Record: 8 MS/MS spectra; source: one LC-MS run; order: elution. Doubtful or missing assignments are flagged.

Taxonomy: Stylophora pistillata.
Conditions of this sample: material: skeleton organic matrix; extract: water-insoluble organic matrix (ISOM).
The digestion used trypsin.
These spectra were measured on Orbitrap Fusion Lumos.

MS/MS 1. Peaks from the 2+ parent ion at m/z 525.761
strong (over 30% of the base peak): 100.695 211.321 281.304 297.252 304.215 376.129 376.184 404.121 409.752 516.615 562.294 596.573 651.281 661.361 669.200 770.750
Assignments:
mz,ion
562.294,y5
Best match: ESSAITQGTR isolated at M+1, 55%; alternatively something unlisted, 45%

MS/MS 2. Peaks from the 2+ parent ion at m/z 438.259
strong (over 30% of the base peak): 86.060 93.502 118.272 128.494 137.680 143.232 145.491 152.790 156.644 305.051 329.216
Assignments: none
Best match: unknown

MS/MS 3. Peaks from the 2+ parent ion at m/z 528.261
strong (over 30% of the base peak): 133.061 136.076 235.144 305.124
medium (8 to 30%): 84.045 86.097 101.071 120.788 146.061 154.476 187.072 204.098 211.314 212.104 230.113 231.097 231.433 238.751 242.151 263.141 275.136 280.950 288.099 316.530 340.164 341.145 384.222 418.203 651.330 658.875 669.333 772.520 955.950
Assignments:
mz,ion
669.333,y5
242.151,b3 +LAG
86.097,imm. L/I
136.076,imm. Y
Best match: LAGGSHHYGR isolated at M+1, 25%; alternatively something unlisted, 75%

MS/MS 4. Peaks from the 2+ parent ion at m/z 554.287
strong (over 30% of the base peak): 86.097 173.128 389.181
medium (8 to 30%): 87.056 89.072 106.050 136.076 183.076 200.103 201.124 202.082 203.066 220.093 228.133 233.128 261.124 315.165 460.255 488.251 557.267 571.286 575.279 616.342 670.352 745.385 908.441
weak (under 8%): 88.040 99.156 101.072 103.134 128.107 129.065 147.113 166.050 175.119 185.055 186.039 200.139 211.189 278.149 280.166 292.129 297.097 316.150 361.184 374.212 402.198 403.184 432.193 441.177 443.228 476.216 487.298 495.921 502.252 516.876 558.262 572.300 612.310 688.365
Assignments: none
Best match: no peptide assigned

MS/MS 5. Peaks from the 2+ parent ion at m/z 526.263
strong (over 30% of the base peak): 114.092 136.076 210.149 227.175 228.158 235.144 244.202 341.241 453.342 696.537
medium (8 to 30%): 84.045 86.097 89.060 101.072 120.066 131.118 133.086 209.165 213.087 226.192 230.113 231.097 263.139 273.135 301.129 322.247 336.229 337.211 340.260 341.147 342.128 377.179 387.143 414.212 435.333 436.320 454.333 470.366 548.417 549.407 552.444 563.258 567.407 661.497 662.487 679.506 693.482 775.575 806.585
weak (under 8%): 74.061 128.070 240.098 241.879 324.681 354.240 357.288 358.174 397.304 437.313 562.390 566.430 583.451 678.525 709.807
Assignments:
mz,ion
84.045,imm. E-H2O
86.097,imm. L/I
Best match: LKDM(+15.99)GEVDK isolated at M+1, 40%; alternatively something unlisted, 60%

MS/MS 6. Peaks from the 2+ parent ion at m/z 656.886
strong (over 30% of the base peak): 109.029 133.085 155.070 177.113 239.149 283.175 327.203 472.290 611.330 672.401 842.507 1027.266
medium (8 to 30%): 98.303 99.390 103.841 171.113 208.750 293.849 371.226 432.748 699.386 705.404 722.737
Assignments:
mz,ion
842.507,y7
Best match: RIAENILDIVR isolated at M+1, 50%; alternatively something unlisted, 50%

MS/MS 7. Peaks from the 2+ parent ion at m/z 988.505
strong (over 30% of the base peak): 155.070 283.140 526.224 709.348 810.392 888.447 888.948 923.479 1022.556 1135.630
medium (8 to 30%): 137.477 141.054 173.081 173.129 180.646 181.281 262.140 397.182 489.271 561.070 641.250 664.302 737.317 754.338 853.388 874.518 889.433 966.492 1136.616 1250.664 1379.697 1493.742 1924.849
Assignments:
mz,ion
923.479,b8
Best match: TGDKARFFSETFSAVPSK isolated at M+1, 50%; alternatively NVDELQPKNTEISVFDK, 5%; alternatively something unlisted, 45%
The fragments do not clearly separate these candidates.

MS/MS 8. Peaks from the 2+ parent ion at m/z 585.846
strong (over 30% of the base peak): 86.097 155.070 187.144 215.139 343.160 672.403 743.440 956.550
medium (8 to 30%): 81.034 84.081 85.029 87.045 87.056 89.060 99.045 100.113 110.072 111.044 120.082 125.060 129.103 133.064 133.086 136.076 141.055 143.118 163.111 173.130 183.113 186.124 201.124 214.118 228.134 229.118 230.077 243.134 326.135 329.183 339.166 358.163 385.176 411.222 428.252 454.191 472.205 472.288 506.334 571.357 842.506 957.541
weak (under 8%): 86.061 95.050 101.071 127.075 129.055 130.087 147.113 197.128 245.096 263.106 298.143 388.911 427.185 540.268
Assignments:
mz,ion
147.113,y1 +K
743.440,y7
842.506,y8 +V
956.550,y9 +N
215.139,b2 +LT
329.183,b3 +N
428.252,b4 +V
129.103,y1-H2O
130.087,y1-NH3
186.124,y2-H2O
197.128,b2-H2O
411.222,b4-NH3
187.144,a2
84.081,imm. K-NH3
86.097,imm. L/I
87.056,imm. N
Best match: LTNVPLVETGK, 30%; alternatively something unlisted, 70%